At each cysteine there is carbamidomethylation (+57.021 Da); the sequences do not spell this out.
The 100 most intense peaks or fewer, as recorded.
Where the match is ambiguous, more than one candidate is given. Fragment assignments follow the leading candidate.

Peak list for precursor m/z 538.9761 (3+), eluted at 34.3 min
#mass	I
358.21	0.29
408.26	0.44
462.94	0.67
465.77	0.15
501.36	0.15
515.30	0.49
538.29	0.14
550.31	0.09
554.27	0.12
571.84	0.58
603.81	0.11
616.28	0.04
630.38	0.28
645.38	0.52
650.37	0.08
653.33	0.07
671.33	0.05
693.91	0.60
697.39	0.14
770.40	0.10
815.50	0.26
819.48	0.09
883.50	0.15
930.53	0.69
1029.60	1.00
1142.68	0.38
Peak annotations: y6 at 630.38 | y8 at 815.50 | y8²⁺ at 408.26 | y9 at 930.53 | y9²⁺ at 465.77 | y10 at 1029.60 | y10²⁺ at 515.30 | y11 at 1142.68 | y11²⁺ at 571.84 | y12²⁺ at 645.38 | y13²⁺ at 693.91 | y13³⁺ at 462.94 | PFI internal at 358.21
Candidate peptides:
- EVPFIVDGKEAGLLK (very high, 99%)
Modifications: none | Formula: C75H123N17O22 | Monoisotopic mass: 1613.9029 Da | Precursor mass error: +2.2 ppm | Explained intensity: 83% | Bond coverage: 7 of 14 | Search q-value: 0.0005 | Observed mass: 1613.906 Da | Residues whose order the peaks leave open: E1-V2, G8-K9, E10-K15

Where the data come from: The origin of the sample is Arabidopsis thaliana. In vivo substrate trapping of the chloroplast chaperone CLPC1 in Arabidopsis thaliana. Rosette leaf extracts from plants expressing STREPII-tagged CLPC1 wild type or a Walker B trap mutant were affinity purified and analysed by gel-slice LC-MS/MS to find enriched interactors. Conditions of this sample: material: rosette leaf, StrepTactin affinity eluate. Proteins were proteolysed with trypsin. MS used: Q Exactive.